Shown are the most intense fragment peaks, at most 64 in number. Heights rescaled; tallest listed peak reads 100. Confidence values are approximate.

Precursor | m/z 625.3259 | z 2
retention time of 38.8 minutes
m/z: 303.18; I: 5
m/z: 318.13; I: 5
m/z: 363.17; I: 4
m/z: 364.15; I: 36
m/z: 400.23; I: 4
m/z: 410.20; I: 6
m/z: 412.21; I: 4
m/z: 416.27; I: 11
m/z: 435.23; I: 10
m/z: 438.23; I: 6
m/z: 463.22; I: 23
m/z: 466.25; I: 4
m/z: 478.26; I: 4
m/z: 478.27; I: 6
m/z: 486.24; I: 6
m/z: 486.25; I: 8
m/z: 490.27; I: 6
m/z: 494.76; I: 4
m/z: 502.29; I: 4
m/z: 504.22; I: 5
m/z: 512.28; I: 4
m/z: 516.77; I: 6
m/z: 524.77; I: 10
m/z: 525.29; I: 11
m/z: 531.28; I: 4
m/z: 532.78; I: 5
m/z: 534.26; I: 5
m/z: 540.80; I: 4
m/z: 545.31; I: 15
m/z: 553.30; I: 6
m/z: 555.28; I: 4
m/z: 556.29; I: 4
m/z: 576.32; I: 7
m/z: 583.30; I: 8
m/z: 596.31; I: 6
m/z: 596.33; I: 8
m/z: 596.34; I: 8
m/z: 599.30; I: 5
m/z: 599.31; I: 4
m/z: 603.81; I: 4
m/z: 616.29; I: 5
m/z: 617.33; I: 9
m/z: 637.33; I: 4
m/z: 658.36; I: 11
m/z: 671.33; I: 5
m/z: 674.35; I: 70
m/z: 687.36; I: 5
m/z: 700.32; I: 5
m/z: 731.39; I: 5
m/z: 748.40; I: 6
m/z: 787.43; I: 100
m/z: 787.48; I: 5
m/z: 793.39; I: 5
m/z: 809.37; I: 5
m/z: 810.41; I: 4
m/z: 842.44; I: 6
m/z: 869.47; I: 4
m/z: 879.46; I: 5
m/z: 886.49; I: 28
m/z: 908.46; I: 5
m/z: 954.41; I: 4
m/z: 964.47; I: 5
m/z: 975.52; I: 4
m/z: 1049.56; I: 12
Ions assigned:
- 303.18: y2
- 416.27: y3
- 545.31: y4
- 674.35: y5
- 787.43: y6
- 886.49: y7
- 1049.56: y8
- 525.29: y8 2+
- 364.15: b3
- 463.22: b4
- 869.47: y7-NH3
- 516.77: y8-NH3 2+
- 435.23: a4
Best hit: AEYVIEEIQR (firm, 99%)
Modifications: none; Chemical formula: C55H88N14O19; Monoisotopic mass: 1248.6350 Da; Error: +1.8 ppm; Share of listed intensity explained: 54%; Backbone bonds with an ion: 7 of 9; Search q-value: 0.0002

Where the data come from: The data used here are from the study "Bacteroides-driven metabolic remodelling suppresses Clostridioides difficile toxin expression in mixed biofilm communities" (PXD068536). The material is from Phocaeicola dorei CL02T00C15. Sample conditions: strain: CL02T00C15; medium: SAB+ broth. Proteolysis: trypsin. The data come from timsTOF Pro.